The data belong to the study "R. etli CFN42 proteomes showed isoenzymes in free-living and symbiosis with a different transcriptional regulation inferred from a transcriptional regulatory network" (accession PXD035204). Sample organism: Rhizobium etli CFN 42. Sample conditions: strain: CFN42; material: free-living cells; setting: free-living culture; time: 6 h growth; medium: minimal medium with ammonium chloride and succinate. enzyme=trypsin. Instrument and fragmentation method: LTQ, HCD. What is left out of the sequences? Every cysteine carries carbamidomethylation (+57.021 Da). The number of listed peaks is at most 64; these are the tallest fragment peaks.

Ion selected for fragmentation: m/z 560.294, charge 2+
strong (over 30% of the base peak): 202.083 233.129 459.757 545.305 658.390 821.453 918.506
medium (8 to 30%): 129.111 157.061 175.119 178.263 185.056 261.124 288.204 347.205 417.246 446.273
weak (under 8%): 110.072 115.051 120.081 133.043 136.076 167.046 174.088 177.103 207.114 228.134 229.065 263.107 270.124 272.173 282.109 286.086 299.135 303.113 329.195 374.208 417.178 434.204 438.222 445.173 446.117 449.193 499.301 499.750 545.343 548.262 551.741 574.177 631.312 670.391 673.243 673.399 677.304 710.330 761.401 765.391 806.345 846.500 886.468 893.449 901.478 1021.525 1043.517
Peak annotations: {"136.076": "imm(Y)", "174.088": "a2", "175.119": "y1", "185.056": "b2-NH3", "202.083": "b2", "233.129": "PY-CO internal", "261.124": "PY internal", "282.109": "b3-NH3", "288.204": "y2", "299.135": "b3", "374.208": "PYL internal", "417.246": "y3", "445.173": "b4-NH3", "459.757": "y7++", "545.305": "y4", "631.312": "PYLQE internal", "658.390": "y5", "821.453": "y6", "901.478": "y7-NH3", "918.506": "y7"}
Assignment: SNPYLQEIR (99%)
Bonds covered: 7 of 8 | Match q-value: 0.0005 | Protein: Hydrolase protein (RHE_CH03013, Q2K5V6) | Protein positions: 207-215 | Residues the ladder does not order: S1-N2